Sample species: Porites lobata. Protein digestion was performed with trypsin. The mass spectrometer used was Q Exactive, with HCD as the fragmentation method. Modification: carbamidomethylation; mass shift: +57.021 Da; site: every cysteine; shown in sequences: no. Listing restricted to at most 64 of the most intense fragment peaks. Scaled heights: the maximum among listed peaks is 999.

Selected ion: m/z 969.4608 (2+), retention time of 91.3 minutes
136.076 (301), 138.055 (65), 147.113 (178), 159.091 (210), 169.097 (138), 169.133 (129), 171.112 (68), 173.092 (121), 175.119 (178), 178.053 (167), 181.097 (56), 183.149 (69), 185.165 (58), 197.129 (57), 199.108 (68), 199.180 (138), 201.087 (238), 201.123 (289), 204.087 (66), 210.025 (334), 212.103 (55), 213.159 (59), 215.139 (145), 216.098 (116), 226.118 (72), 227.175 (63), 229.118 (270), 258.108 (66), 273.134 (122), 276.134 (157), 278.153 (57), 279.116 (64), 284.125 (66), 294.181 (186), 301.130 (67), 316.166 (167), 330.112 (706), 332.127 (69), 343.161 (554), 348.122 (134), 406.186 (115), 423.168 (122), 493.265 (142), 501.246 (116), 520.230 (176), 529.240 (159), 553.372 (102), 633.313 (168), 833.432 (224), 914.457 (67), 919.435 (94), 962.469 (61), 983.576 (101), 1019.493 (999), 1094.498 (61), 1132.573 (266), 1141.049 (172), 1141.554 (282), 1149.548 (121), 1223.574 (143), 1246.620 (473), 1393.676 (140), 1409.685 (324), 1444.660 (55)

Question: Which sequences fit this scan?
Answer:
- DINWYNIGETVLNCAR (confidence 0.99)

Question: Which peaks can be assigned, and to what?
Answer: 136.076 imm Y | 159.091 imm W | 171.112 internal IG | 175.119 y1 | 185.165 internal VL-CO | 201.123 a2 | 213.159 internal VL | 229.118 b2 | 273.134 internal NW-CO | 301.130 internal NW | 343.161 b3 | 406.186 y3 | 501.246 y9-H2O 2+ | 520.230 y4 | 529.240 b4 | 633.313 y5 | 833.432 y7 | 919.435 b7 | 962.469 y8 | 1019.493 y9 | 1132.573 y10 | 1246.620 y11 | 1409.685 y12

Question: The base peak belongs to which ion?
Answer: m/z 1019.493 is y9: the last 9 residues (GETVLNCAR), charge 1+.

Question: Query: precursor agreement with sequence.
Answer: By calculation the m/z is 969.4623, which means an error of -1.6 ppm.

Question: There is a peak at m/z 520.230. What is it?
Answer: The signal at m/z 520.230 is annotated y4: the last 4 residues (NCAR), charge 1+.

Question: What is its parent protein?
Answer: Lysosomal dipeptide transporter MFSD1 (PLOB_00021622, A0ABN8RNU1), residues 164 to 179.